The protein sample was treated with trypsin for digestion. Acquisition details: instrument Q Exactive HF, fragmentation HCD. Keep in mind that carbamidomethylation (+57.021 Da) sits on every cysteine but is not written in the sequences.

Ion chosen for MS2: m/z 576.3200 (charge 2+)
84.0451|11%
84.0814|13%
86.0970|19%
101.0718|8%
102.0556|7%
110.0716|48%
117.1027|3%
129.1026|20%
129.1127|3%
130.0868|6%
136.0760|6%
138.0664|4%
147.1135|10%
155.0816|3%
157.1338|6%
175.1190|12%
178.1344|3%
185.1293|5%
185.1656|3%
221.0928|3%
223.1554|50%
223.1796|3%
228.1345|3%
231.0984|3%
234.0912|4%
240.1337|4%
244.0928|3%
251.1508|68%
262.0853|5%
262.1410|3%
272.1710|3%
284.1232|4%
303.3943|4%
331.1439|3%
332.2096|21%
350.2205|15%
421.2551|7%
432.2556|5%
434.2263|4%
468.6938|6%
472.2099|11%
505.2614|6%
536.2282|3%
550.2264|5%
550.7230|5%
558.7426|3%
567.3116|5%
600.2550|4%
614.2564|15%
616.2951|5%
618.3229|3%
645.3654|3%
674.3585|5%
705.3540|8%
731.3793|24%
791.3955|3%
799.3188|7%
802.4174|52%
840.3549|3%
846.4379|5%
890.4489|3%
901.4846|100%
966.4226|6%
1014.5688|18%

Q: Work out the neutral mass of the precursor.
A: 1150.625 Da; that is (m/z − 1.00728) times 2.

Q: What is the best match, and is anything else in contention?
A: HLVAGGGAGAVSR
Estimated probability: 99%

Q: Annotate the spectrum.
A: 86.0970 -> immonium L/I; 110.0716 -> immonium H; 129.1127 -> immonium R; 175.1190 -> y1; 223.1554 -> a2; 228.1345 -> VAG internal; 251.1508 -> b2; 332.2096 -> b3-H2O; 350.2205 -> b3; 421.2551 -> b4; 432.2556 -> y4; 567.3116 -> p-H2O++; 674.3585 -> y8; 731.3793 -> y9; 802.4174 -> y10; 901.4846 -> y11; 1014.5688 -> y12

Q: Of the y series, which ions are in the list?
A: y1, y4, y8, y9, y10, y11 and y12.

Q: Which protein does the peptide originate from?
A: Mitochondrial adenyl nucleotide antiporter SLC25A25 (SLC25A25, Q6KCM7), residues 189 to 201.

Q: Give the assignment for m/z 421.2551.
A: m/z 421.2551: b4, the first 4 residues (HLVA), charge 1+.